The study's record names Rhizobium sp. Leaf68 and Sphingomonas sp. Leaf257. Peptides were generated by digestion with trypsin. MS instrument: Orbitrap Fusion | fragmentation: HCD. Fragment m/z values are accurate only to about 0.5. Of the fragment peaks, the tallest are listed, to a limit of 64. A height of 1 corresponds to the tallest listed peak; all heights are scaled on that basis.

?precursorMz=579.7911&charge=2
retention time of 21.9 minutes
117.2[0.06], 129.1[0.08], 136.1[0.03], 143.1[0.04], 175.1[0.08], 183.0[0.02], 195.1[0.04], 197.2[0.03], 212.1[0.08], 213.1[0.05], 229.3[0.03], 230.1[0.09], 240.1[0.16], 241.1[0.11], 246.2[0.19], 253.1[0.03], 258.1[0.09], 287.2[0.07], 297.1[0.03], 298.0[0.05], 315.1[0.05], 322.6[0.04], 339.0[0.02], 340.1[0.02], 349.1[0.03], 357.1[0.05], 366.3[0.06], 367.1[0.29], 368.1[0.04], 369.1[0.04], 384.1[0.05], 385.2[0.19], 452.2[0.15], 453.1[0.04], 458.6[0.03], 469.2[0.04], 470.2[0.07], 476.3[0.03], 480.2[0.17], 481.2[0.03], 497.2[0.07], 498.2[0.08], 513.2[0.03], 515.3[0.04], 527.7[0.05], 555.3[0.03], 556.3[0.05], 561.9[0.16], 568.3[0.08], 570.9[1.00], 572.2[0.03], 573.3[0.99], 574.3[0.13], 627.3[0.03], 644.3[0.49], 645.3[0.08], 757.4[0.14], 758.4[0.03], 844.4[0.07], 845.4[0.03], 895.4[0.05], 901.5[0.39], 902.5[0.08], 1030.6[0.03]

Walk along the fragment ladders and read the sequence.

With m/z 579.7911 and charge 2+, the precursor has a neutral mass of 1157.568 Da.

y ions: C-terminus first, starting mass water plus a proton (19.018):
y1 175.1: +156.1 = R
y2 246.2: +71.1 = A
y4 476.3: +230.1 = perhaps D + D, or E + T, or M + V (order unknown)
y5 573.3: +97.0 = P
y6 644.3: +71.0 = A
y7 757.4: +113.1 = L/I
y8 844.4: +87.0 = S
y9 901.5: +57.1 = G
y10 1030.6: +129.1 = E
How far from the last y ion to MH+? 128.0 = K/Q

b series, read from the N-terminus, beginning at a proton (1.007):
b2 258.1: +257.1 = perhaps A + W, or C(+57.02) + P, or E + K/Q, or R + T (order unknown)
b3 315.1: +57.0 = G
b5 515.3: +200.2 = perhaps A + E, or L/I + S, or T + V (order unknown)

What the steps support is (K/Q)EGSLAP{230.1}AR; they leave the rest open. Each L may be isoleucine.

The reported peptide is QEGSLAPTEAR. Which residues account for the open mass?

Gap 230.1 -> TE (230.090)
The whole peptide comes to 1157.568 Da, against 1157.568 measured.

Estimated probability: 0.99
Peak labels:
- 175.1: y1
- 246.2: y2
- 476.3: y4
- 573.3: y5
- 644.3: y6
- 757.4: y7
- 844.4: y8
- 901.5: y9
- 1030.6: y10
- 258.1: b2
- 315.1: b3
- 515.3: b5
- 357.1: y3-H2O
- 555.3: y5-H2O
- 556.3: y5-NH3
- 627.3: y6-NH3
- 240.1: b2-H2O
- 297.1: b3-H2O
- 298.0: b3-NH3
- 384.1: b4-H2O
- 385.2: b4-NH3
- 497.2: b5-H2O
- 498.2: b5-NH3
- 568.3: b6-H2O
- 895.4: b9-H2O
- 230.1: a2
- 570.9: precursor-H2O 2+
- 574.3: y5 iso1
- 645.3: y6 iso1
- 758.4: y7 iso1
- 845.4: y8 iso1
- 902.5: y9 iso1